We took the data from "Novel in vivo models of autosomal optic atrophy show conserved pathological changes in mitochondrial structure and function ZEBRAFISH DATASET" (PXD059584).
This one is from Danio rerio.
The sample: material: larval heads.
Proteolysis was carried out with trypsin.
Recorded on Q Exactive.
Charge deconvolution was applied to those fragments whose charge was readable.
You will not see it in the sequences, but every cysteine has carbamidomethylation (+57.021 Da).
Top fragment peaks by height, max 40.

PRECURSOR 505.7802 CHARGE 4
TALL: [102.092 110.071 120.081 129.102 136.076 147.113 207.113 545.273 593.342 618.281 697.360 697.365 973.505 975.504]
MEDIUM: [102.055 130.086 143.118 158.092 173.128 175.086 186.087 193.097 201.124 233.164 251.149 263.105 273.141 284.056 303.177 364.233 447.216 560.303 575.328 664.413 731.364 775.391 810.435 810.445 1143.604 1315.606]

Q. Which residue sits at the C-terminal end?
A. Lysine (K)

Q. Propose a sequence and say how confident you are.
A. {"ILHATGVNAGIYLHIDNAK": "confident, 99%"}

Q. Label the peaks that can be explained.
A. immonium H 110.071 | y1-H2O+ 129.102 | y1-NH3+ 130.086 | immonium Y 136.076 | y1+ 147.113 | internal NA-CO 158.092 | internal NA 186.087 | y2-NH3+ 201.124 | internal LH 251.149 | b3+ 364.233 | y4+ 447.216 | y5+ 560.303 | b6-H2O+ 575.328 | b6+ 593.342 | y6+ 697.360 | y7+ 810.445 | y8+ 973.505 | y10+ 1143.604

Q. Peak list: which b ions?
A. b3 and b6.